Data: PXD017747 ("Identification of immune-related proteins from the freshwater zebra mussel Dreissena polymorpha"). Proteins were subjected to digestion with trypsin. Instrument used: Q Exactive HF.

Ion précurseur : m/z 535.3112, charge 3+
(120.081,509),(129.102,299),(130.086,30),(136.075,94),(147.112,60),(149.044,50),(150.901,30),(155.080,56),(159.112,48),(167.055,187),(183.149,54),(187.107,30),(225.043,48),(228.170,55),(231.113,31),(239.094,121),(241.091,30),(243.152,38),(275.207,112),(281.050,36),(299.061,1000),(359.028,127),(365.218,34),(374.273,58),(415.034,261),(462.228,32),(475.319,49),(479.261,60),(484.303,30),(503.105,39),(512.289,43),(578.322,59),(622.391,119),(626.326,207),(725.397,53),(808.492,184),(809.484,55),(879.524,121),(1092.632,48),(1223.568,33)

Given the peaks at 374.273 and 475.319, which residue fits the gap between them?
The interval measures 101.046 and matches threonine (T), residue mass 101.048.

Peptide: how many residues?
15 amino acid residues.

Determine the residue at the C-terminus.
K (lysine).

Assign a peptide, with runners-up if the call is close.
{"FPGPINVASVFTVKK": 0.99}

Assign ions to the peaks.
imm. F: 120.081
y1-H2O: 129.102
b6: 626.326
y7: 808.492
y8: 879.524
y5: 622.391
y2: 275.207
int. PGPIN: 479.261
y1: 147.112
y3: 374.273
b7: 725.397
y4: 475.319
y10: 1092.632
b5: 512.289
int. PGPI: 365.218
y1-NH3: 130.086

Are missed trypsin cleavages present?
After K14; 1 in total.